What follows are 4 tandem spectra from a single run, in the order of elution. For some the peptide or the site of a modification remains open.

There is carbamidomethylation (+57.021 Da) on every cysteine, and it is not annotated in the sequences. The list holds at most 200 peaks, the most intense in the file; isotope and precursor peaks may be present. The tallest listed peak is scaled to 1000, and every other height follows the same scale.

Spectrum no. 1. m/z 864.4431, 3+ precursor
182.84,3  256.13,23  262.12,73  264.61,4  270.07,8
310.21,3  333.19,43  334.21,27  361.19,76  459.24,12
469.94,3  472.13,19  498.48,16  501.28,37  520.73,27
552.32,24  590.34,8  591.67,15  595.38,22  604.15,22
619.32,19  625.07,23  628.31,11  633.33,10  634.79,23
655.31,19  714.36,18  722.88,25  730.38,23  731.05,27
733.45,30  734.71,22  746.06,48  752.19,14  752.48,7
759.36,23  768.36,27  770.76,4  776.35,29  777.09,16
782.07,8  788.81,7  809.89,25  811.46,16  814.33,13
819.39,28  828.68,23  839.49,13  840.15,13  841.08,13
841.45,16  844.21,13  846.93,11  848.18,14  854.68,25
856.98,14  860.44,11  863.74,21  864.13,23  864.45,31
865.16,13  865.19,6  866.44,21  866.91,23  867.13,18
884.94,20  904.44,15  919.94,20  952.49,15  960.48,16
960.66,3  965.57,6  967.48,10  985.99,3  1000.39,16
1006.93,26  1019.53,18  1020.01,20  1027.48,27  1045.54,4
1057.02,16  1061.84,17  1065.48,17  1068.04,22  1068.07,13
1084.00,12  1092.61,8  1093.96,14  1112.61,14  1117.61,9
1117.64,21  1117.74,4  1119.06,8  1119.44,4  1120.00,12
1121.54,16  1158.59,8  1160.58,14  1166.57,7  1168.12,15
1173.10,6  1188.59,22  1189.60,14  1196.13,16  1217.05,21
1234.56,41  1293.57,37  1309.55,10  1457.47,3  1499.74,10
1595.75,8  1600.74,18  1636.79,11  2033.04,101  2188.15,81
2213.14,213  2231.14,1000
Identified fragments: -
Possible sequences: unidentified

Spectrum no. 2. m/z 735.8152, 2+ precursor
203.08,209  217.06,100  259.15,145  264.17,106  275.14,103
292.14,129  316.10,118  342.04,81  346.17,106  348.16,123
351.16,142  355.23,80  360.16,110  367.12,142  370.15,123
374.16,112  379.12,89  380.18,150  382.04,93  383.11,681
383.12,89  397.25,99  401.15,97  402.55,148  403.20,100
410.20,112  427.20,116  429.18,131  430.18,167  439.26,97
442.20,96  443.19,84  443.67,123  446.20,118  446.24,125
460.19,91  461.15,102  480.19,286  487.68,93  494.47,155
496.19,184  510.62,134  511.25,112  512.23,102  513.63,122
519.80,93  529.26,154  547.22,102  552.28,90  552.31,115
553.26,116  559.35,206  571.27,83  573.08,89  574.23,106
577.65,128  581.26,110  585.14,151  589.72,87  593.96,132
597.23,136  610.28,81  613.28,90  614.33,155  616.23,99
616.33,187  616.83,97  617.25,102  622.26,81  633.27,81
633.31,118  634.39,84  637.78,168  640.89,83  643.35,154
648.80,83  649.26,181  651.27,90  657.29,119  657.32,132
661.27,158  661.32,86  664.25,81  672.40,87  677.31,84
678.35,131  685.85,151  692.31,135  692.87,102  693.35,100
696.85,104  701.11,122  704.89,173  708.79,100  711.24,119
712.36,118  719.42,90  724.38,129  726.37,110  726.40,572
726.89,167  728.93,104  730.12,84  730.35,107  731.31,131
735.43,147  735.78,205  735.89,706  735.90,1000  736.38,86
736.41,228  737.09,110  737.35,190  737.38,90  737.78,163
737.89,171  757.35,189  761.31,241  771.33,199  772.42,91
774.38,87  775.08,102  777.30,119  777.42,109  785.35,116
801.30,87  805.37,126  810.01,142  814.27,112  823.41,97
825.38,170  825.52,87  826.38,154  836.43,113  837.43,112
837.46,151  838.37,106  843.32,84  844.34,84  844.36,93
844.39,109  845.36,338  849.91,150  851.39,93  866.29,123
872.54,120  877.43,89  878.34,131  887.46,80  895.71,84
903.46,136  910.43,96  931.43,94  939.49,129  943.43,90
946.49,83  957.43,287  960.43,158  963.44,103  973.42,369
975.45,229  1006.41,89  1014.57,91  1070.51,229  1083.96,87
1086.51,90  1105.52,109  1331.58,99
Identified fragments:
- y3 +CGM(ox), 383.11
- y4 +L, 496.19
- y7 +QTI, 838.37
- b7, 761.31
- b9 +TI, 975.45
- y6-H2O, 692.31
- y7-CH4SO, 774.38
- b4-H2O, 429.18
- b8-H2O, 844.34
- b9-H2O, 957.43
- b10-H2O, 1070.51
Possible sequences:
* SDLMGEQTILCGM(ox), probability 40%

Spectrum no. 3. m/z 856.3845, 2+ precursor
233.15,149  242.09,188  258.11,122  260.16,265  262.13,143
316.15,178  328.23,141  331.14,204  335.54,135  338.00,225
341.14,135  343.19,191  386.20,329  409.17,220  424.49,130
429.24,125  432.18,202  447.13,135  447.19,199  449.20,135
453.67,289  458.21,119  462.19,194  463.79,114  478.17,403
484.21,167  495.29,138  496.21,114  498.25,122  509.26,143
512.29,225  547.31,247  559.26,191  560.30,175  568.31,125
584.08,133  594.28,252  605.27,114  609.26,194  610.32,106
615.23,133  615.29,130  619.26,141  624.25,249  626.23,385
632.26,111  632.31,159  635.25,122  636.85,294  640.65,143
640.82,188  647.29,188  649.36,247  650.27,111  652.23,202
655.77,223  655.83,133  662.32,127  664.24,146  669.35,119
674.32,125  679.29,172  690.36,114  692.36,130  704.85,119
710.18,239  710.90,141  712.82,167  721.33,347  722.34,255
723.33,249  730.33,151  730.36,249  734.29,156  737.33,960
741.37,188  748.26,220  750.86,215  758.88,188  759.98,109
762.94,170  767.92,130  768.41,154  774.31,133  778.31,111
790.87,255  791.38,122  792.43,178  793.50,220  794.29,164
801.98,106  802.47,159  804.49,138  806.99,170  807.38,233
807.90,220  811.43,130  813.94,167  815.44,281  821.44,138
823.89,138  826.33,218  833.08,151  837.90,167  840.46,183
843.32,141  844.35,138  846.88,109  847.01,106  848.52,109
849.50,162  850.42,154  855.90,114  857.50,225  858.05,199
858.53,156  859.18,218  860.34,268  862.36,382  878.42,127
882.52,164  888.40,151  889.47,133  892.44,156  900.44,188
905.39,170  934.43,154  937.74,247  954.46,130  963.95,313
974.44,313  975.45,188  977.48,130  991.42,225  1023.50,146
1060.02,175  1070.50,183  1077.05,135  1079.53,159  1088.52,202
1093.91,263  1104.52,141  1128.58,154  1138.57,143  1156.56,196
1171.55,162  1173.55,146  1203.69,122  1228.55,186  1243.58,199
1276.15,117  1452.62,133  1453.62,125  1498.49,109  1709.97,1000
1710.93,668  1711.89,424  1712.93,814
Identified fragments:
- y2 +LQ, 260.16
- y5 +CGM(ox), 624.25
- y6 +L, 737.33
- y7 +I, 850.42
- y9 +QT, 1079.53
- b3 +SDL, 316.15
- b4 +M, 447.19
- b8, 862.36
- b10 +IL, 1088.52
- b13 +CGM(ox), 1452.62
- y8-NH3, 934.43
- b6-H2O, 615.23
- b8-H2O, 844.35
- b10-H2O, 1070.50
- b13 iso1, 1453.62
Possible sequences:
* SDLMGEQTILCGM(ox)LQ, probability 70%

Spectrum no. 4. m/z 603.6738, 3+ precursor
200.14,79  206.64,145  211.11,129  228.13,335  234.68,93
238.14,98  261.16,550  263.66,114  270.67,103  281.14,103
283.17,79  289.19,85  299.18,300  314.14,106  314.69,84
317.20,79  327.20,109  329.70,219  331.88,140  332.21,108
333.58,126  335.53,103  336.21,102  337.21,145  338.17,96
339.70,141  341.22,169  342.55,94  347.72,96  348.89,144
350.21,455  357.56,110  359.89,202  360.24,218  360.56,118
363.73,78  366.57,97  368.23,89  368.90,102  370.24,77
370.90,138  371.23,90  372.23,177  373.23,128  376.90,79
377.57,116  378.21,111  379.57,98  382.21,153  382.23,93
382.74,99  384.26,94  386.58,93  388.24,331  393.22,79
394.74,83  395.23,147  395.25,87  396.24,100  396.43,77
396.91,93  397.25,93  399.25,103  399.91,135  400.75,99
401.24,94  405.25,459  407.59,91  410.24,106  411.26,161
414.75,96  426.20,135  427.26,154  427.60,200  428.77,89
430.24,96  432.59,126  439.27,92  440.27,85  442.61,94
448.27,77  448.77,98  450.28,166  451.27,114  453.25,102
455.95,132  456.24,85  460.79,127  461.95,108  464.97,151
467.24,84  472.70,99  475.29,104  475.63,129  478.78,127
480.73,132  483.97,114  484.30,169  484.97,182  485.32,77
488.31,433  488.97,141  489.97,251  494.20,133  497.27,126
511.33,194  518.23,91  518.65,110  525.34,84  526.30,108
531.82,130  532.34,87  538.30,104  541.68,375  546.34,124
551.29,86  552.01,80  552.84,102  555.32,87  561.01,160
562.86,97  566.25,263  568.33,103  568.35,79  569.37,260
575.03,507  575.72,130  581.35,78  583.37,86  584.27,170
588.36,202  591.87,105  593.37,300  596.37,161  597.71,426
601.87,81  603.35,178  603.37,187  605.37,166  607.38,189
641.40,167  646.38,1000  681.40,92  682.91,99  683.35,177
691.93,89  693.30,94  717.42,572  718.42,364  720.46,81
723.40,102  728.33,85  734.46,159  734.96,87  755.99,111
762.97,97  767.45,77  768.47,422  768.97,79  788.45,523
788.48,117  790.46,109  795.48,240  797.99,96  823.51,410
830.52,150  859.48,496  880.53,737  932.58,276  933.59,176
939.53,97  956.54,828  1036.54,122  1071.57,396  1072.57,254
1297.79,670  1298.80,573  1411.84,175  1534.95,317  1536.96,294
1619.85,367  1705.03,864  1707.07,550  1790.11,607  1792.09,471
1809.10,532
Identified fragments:
- y4, 488.31
- y6 +GT, 646.38
- y7 +A, 717.42
- y8 +A, 788.45
- y9 +A, 859.48
- y10 +P, 956.54
- y10 2+, 478.78
- y11 +D, 1071.57
- b2 +(carb)-AL, 228.13
- b3 +A, 299.18
- b5 +IN, 526.30
- y3-H2O, 371.23
- y6-H2O 2+, 314.69
- y10-NH3, 939.53
- a2, 200.14
- INL internal, 341.22
- y7 iso1, 718.42
- y11 iso1, 1072.57
Possible sequences:
* (carb)-ALAINLVDPAAAGTVIEK, probability 80%

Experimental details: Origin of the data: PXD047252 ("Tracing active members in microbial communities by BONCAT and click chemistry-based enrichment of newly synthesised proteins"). The study's record names Saccharomyces cerevisiae and Escherichia coli str. K-12 substr. W3110. The study develops a workflow to enrich newly synthesised proteins labelled by BONCAT (azidohomoalanine) using click chemistry and streptavidin affinity capture for metaproteomics. It was tested on a mixture of AHA-labelled E. coli shifted from glucose to lactose and unlabelled yeast. It was then applied to a laboratory biogas reactor community shifted from glucose to ethanol. The sample: extract: newly synthesised protein eluate (amino acid-blocked streptavidin beads). The digesting enzyme was trypsin. Measurements were performed with Bruker Daltonics timsTOF series as the instrument.